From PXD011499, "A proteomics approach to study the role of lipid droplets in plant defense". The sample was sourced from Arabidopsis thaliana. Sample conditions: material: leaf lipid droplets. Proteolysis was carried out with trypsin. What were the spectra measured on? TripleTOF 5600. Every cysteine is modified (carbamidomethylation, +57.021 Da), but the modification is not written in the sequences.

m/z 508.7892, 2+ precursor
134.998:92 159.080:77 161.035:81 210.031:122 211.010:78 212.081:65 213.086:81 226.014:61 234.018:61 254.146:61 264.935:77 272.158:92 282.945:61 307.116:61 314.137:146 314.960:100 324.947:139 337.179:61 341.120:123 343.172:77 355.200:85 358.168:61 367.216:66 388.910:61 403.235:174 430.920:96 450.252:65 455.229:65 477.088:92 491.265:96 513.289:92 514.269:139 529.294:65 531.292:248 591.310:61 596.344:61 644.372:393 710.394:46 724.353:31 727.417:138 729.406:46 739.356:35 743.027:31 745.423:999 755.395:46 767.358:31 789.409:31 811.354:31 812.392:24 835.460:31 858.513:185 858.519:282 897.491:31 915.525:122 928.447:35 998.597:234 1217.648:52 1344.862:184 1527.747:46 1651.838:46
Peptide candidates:
* TGLTLQNAAK 0.80
* TGLTIQNAAK 0.20
Ions assigned under the best match: 254.146 (b3-H2O), 272.158 (b3), 355.200 (b4-H2O), 403.235 (y4), 514.269 (y5-NH3), 531.292 (y5), 596.344 (b6-H2O), 644.372 (y6), 710.394 (b7-H2O), 727.417 (y7-H2O), 745.423 (y7), 858.513 (y8), 915.525 (y9)